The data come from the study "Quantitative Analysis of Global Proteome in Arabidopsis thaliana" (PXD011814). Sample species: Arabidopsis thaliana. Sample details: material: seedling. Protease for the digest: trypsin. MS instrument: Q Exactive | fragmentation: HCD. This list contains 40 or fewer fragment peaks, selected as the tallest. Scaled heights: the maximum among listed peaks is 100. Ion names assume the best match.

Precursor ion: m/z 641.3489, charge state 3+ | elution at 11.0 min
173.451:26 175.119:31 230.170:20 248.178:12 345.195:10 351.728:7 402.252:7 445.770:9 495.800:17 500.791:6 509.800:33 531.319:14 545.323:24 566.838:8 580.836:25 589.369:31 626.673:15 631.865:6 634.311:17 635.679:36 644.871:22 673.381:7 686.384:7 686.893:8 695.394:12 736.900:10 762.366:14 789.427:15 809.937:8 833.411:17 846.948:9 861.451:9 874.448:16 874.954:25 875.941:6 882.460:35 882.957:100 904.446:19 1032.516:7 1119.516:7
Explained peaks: [(175.119, "y1+"), (634.311, "y5+"), (762.366, "y6+"), (833.411, "y7+"), (904.446, "y8+"), (1032.516, "y9+"), (789.427, "y12++"), (345.195, "b1+"), (351.728, "b2++"), (402.252, "b3++"), (445.770, "b4++"), (509.800, "b5++"), (545.323, "b6++"), (580.836, "b7++"), (644.871, "b8++"), (695.394, "b9++"), (809.937, "b11++"), (874.448, "b12++"), (500.791, "b5-H2O++"), (686.384, "b9-H2O++"), (736.900, "b10-H2O++"), (635.679, "p-NH3+++"), (230.170, "cleaved tag"), (874.954, "b12++ 13C")]
Peptide candidates: {"(tmt)-DK(tmt)TSQAAQTTQER": "secure, 99%"}
Elemental formula: C73[13C]8H138N22[15N]2O29; Theoretical neutral mass: 1921.0271 Da; Intensity explained: 56%; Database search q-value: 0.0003; Measured neutral mass: 1921.025 Da; Order not shown by the fragments: T10-Q11